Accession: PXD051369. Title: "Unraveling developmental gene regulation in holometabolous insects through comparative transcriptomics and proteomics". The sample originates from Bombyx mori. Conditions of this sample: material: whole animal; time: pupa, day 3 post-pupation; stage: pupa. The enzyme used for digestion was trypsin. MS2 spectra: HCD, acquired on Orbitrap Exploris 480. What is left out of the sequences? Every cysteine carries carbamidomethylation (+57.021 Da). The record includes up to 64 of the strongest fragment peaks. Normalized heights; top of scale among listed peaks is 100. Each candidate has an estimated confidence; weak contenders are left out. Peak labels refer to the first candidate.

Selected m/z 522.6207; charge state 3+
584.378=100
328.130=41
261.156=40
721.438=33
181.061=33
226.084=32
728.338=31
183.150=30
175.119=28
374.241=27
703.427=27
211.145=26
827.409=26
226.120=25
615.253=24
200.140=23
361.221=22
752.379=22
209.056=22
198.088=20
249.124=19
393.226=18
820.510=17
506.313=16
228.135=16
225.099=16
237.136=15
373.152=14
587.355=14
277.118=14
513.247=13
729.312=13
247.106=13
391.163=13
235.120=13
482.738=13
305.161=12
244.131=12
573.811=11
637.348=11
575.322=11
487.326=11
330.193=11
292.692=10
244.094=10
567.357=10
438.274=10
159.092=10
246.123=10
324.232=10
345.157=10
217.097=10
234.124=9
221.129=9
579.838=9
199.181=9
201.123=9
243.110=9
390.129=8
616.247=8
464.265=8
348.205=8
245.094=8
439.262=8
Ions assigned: PI-CO internal = 183.15 | NL-CO internal = 200.14 | PI internal = 211.15 | b2-H2O = 225.10 | b2-NH3 = 226.08 | NL internal = 228.14 | HP internal = 235.12 | VH internal = 237.14 | b2 = 243.11 | EN internal = 244.09 | y2-NH3 = 244.13 | FE-CO internal = 249.12 | y2 = 261.16 | FE internal = 277.12 | y5++ = 292.69 | PIL internal = 324.23 | HPI internal = 348.21 | y6++ = 361.22 | b3-NH3 = 373.15 | y3 = 374.24 | NFE internal = 391.16 | PILN internal = 438.27 | NLVH internal = 464.27 | b8-H2O++ = 482.74 | y4 = 487.33 | y5-NH3 = 567.36 | y10-H2O++ = 579.84 | y5 = 584.38 | b5-H2O = 615.25 | y6 = 721.44 | b6-H2O = 728.34 | y7 = 820.51 | b7-H2O = 827.41
Sequences that fit: {"QNFENLVHPILNK": 0.99}
Modified residues: none
Chemical formula: C71H112N20O20
Explained intensity: 59%
Backbone bonds with an ion: 7 of 12
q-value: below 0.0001
Species: Bombyx mori
Stretches of unproven order: Q1-N2, F3-L6, N12-K13